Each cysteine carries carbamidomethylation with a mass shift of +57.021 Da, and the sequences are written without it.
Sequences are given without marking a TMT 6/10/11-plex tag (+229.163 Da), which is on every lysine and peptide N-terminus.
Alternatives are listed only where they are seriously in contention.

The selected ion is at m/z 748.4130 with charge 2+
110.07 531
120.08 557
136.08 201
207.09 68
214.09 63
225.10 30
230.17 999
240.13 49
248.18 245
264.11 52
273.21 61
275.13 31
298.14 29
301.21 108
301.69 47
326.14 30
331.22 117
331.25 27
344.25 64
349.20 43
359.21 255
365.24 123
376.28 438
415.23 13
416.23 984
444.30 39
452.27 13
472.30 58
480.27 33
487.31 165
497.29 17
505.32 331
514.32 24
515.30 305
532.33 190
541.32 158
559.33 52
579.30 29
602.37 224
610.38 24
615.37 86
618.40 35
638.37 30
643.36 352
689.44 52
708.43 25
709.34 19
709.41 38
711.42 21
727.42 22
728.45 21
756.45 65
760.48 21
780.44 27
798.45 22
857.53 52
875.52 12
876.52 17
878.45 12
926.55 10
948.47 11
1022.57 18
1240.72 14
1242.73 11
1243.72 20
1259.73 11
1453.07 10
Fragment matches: y1 +K (376.28) | y2 +E (505.32) | y3 +L (618.40) | y4 +A (689.44) | y5 +A (760.48) | y6 +P (857.53) | b1 +E (359.21) | b2 +L (472.30) | y2-H2O (487.31) | y7-H3PO4 (926.55) | b3-H3PO4 (541.32) | b4-H3PO4 (638.37) | b5-H3PO4 (709.41) | b6-H3PO4 (780.44) | b8-H3PO4 (1022.57) | a1 (331.22) | a2 (444.30) | int PAA (240.13) | tag ion (230.17)
Possible identities:
1. ELS[Phospho]PAALEK - high, 99%
Chemical formula: C58[13C]8H113N12[15N]2O22P
Monoisotopic mass: 1494.8101 Da
Error: +0.9 ppm
Matched intensity: 37%
Bond coverage: 8 of 8
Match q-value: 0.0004
Precursor neutral mass: 1494.811 Da
Stretches of unproven order: none

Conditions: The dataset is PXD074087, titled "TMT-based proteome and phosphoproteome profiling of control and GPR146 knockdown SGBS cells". The sample was obtained from Homo sapiens. Experimental condition: strain: SGBS; material: preadipocyte cells; extract: TiO2-enriched phosphopeptides; multiplexed conditions: control and GPR146 knockdown, 3 replicates each. The peptides result from digestion with trypsin. Data were collected with HCD fragmentation on Orbitrap Fusion Lumos.